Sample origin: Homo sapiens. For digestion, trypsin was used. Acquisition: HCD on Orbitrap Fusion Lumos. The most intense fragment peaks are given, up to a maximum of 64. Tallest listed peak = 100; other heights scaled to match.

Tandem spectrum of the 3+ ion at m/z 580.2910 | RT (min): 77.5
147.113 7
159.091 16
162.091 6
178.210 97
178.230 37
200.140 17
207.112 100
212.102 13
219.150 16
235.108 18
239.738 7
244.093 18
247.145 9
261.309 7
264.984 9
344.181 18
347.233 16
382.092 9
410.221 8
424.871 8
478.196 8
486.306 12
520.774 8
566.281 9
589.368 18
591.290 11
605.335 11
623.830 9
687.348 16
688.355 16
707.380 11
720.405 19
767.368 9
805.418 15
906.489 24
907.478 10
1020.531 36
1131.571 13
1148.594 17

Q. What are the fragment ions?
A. y(1) = 147.113; immonium W = 159.091; a(2) = 207.112; b(2) = 235.108; int EN = 244.093; y(3) = 347.233; b(4) = 478.196; y(8)-NH3^2 = 566.281; y(4) = 589.368; y(10)^2 = 688.355; y(5) = 720.405; y(6) = 906.489; y(7) = 1020.531; y(8)-NH3 = 1131.571; y(8) = 1148.594

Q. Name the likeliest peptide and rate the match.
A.
  SFENIQNWMK[+114.0429]SIK, probability 0.99

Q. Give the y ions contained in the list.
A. y1, y3, y4, y5, y6, y7, y8 and y10.

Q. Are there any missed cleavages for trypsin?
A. Missed cleavages: none.

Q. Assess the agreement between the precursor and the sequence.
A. Expected m/z 580.2909; deviation +0.2 ppm.

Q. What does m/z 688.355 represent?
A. m/z 688.355: y(10)^2, the last 10 residues (NIQNWMKSIK), charge 2+.